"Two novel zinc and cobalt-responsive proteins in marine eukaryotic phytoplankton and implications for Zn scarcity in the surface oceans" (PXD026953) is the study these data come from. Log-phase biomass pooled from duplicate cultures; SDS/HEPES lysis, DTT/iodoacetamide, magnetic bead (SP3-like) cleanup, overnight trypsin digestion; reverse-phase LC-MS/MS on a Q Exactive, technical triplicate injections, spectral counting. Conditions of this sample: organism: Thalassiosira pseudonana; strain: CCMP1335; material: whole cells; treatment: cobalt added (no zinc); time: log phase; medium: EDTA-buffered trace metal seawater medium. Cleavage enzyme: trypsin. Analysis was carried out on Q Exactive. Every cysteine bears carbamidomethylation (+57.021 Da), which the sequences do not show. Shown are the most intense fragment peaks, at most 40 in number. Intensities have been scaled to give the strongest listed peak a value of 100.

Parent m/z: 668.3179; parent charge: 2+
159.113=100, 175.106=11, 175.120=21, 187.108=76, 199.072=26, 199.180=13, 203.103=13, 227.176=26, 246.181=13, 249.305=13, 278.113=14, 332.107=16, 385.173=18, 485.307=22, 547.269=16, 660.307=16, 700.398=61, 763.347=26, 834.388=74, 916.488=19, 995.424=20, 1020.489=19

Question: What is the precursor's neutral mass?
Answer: 1334.621 Da = 2 × (m/z − 1.00728).

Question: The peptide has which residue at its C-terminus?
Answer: K, that is, lysine.

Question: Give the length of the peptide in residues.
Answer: It contains 13 residues.

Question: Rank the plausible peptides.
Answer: SVESVASEDADVK, 99%

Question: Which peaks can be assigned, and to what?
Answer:
mz,ion
159.11,a2
187.11,b2
246.18,y2
332.11,int. SED
385.17,b4-H2O
547.27,y5
660.31,b7
763.35,y7
834.39,y8
1020.49,y10

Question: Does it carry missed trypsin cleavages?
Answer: Missed sites: 0.

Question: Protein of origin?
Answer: Cation efflux protein (THAPSDRAFT_260789, B8BT33, Thalassiosira pseudonana), residues 344 to 356.

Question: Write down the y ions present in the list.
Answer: y2, y5, y7, y8 and y10.